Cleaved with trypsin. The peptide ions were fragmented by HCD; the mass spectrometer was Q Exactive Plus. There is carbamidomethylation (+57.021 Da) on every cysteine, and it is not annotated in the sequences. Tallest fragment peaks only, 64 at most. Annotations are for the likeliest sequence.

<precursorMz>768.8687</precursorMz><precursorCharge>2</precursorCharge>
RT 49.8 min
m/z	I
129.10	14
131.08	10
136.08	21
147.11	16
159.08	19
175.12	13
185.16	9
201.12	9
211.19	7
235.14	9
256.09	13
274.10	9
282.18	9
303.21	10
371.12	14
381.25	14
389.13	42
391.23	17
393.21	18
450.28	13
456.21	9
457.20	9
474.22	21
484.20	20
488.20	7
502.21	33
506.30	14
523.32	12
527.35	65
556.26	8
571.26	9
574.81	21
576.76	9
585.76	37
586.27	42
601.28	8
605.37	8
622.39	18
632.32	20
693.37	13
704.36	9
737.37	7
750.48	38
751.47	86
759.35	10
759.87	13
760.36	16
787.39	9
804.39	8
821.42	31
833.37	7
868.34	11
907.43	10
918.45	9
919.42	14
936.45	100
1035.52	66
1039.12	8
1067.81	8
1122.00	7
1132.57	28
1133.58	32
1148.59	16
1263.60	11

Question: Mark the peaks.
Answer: y1 +K 147.11, y2 +R 303.21, y3 +F 450.28, y5 +NE 693.37, y6 +Q 821.42, y7 +D 936.45, y8 +V 1035.52, y9 +L 1148.59, y9++ 574.81, y10++ +D 632.32, b2 +GT 159.08, b3 +D 274.10, b4 +D 389.13, b5 +L 502.21, b6 +V 601.28, y1-H2O 129.10, y6-NH3 804.39, y7-H2O 918.45, y7-NH3 919.42, b3-H2O 256.09, b4-H2O 371.12, b5-H2O 484.20, a2 131.08, a5 474.22, p-H2O++ 759.87, p-NH3++ 760.36

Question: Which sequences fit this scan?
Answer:
1. GTDDLVDQNEFRK - 0.99

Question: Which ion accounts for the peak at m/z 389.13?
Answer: m/z 389.13, ion b4, the first 4 residues (GTDD), charge 1+.

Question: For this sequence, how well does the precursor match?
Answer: Calculation gives m/z 768.8681, hence an error of +0.8 ppm.

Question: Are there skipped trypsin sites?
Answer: The chain stayed uncut after R12, which makes 1.